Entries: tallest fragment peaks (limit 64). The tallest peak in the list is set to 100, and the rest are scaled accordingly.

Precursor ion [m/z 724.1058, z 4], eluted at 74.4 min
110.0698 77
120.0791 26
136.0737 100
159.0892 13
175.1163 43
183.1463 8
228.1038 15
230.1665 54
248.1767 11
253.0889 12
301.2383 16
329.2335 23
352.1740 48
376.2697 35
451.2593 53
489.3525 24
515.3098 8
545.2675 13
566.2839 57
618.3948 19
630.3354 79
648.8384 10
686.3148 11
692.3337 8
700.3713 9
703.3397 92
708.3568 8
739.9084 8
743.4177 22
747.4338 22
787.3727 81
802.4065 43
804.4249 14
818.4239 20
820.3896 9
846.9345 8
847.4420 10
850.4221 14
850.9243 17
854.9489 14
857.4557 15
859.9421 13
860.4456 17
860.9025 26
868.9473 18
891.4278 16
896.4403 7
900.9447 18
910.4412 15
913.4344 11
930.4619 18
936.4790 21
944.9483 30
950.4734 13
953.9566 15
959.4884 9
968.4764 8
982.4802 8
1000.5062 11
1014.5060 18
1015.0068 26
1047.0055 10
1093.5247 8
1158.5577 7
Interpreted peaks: 110.0698 -> imm. H, 136.0737 -> imm. Y, 159.0892 -> imm. W, 175.1163 -> y1, 230.1665 -> whole tag, 253.0889 -> internal HD, 301.2383 -> a1, 329.2335 -> b1, 352.1740 -> y5++, 451.2593 -> y3, 515.3098 -> b2, 566.2839 -> y4, 630.3354 -> b3, 686.3148 -> y5-NH3, 703.3397 -> y5, 743.4177 -> b4, 802.4065 -> y6, 850.4221 -> b12++, 850.9243 -> b12++ isotope, 857.4557 -> b5, 900.9447 -> b13++, 913.4344 -> y7-NH3, 930.4619 -> y7, 982.4802 -> b14++, 1093.5247 -> y8
What it could be: {"[TMT6plex]-VWDLNM[Oxidation]EARPIETYQVHDYLR": "99%"}
Modifications: a TMT 6/10/11-plex tag on the N-terminus and oxidation on M6
Error: -16.9 ppm
Bond coverage: 13 of 20
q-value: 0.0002
Organism: Mus musculus
Measured neutral mass: 2892.394 Da
Order taken from the database: M6-E12, Y19-L20

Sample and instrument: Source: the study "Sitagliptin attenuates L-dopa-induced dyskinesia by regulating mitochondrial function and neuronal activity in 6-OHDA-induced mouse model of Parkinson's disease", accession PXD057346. Organism(s): Mus musculus. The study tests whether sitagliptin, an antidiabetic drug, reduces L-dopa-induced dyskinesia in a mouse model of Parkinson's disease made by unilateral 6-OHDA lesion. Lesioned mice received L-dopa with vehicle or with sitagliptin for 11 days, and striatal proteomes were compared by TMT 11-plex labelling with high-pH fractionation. Conditions of this sample: run type: fraction series; material: striatum; mixed conditions: vehicle + L-dopa and sitagliptin + L-dopa; fraction: fraction 05. Peptides were generated by digestion with trypsin. Fragmentation: HCD; instrument: Orbitrap Exploris 240.